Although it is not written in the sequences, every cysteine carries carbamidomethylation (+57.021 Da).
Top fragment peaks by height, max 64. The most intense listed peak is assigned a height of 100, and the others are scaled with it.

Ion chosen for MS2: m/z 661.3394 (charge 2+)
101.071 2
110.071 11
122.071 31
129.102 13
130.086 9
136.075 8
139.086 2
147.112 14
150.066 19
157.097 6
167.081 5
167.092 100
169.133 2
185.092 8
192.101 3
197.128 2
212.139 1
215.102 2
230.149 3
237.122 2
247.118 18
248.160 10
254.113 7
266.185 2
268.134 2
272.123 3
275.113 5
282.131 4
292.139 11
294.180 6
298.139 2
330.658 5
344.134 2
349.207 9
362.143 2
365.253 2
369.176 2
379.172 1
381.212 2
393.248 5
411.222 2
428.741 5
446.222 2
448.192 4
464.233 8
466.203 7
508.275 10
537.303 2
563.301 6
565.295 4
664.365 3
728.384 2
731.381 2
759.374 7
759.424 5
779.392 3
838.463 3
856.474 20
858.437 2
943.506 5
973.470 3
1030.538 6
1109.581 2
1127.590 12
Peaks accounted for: 147.112 -> y1; 248.160 -> y2; 349.207 -> y3; 464.233 -> y4; 563.301 -> y5; 759.424 -> y7; 856.474 -> y8; 428.741 -> y8^2; 943.506 -> y9; 1030.538 -> y10; 1127.590 -> y11; 292.139 -> b3; 379.172 -> b4; 466.203 -> b5; 282.131 -> b6^2; 330.658 -> b7^2; 759.374 -> b8; 858.437 -> b9; 973.470 -> b10; 129.102 -> y1-H2O; 130.086 -> y1-NH3; 230.149 -> y2-H2O; 446.222 -> y4-H2O; 838.463 -> y8-H2O; 1109.581 -> y11-H2O; 448.192 -> b5-H2O; 167.092 -> a2; 731.381 -> a8; 157.097 -> int. PS-CO; 167.081 -> int. PS-H2O; 169.133 -> int. PV-CO; 185.092 -> int. PS; 197.128 -> int. PV; 215.102 -> int. VD; 254.113 -> int. PSS-H2O; 272.123 -> int. PSS; 294.180 -> int. PPV; 369.176 -> int. PSSP; 381.212 -> int. SPPV; 393.248 -> int. PPVV; 411.222 -> int. PVVD; 508.275 -> int. PPVVD; 565.295 -> int. PSSPPV; 110.071 -> H immonium
Sequence: GHPSSPPVVDTTK (high)
Modifications: none
Formula: C57H92N16O20
Mass error: -2.4 ppm
Matched intensity: 76%
Bond coverage: 11 of 12
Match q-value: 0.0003
Peptide ends: one end was not made by the enzyme

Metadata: Organism of origin: Rattus norvegicus. Recorded for this sample: method: nanoLC-MS/MS, data-dependent acquisition, label-free. Digestion was done with trypsin.